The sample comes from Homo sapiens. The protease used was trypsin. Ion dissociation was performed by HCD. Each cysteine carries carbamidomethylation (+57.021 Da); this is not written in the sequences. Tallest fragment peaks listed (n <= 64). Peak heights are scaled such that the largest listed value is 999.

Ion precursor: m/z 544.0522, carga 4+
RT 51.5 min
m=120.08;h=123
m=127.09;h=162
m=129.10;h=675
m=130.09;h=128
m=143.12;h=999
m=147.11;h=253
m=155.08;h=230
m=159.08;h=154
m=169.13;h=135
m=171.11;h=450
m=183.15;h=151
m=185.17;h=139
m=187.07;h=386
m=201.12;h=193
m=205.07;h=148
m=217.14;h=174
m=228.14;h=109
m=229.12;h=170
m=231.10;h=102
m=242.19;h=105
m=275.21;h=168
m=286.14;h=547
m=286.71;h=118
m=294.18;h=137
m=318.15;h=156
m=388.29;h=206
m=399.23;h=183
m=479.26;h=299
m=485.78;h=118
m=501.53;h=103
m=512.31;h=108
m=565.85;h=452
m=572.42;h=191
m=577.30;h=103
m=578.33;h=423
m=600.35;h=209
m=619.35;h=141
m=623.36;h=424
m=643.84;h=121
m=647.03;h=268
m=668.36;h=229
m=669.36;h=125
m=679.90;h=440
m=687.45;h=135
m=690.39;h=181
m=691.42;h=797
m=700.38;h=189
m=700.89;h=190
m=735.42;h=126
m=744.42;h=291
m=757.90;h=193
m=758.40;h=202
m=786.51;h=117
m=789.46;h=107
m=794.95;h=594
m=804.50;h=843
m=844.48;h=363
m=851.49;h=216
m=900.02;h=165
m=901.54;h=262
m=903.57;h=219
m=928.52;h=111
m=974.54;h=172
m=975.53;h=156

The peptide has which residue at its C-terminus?
Lysine, written K.

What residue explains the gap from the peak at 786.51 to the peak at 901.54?
Between the peaks lies a gap of 115.03, matching aspartate (D), for which the residue mass is 115.03.

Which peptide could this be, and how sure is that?
1. GLM[Oxidation]GPLTELDTKDVDALLKK (prob. 99%)

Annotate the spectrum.
127.09 int. GP-CO
129.10 y1-H2O
130.09 y1-NH3
143.12 a2
147.11 y1
155.08 int. GP
159.08 int. DA-CO
171.11 b2
187.07 int. DA
201.12 int. LD-CO
205.07 int. M[Oxidation]G
229.12 int. LD
231.10 int. TE
242.19 int. LK
275.21 y2
286.14 int. VDA
286.71 y5 2+
318.15 b3
388.29 y3
399.23 int. VDAL
501.53 y18 4+
565.85 y10 2+
572.42 y5
600.35 y16 3+
619.35 y17 3+
623.36 y11 2+
668.36 y18 3+
679.90 y12 2+
687.45 y6
735.42 y13-H2O 2+
744.42 y13 2+
786.51 y7
794.95 y14 2+
851.49 y15 2+
900.02 y16 2+
901.54 y8
928.52 y17 2+